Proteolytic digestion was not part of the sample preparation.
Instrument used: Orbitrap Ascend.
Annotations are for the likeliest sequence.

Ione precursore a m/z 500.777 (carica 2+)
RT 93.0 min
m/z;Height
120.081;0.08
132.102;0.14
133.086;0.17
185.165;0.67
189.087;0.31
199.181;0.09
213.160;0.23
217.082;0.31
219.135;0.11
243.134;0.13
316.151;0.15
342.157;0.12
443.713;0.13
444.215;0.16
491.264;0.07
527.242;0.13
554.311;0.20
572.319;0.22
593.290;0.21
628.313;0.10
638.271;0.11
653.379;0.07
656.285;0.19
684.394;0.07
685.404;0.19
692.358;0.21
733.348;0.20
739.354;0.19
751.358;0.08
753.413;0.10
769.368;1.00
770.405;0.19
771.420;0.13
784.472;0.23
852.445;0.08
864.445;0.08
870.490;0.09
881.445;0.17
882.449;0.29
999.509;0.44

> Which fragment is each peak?
* 120.081 = imm. F
* 132.102 = y_1
* 189.087 = a_2
* 213.160 = y_2-H2O
* 217.082 = b_2
* 316.151 = b_3
* 342.157 = int. FGH
* 572.319 = y_5
* 685.404 = y_6
* 784.472 = y_7

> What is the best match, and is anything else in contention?
SEVIFGHVL (prob. 99%)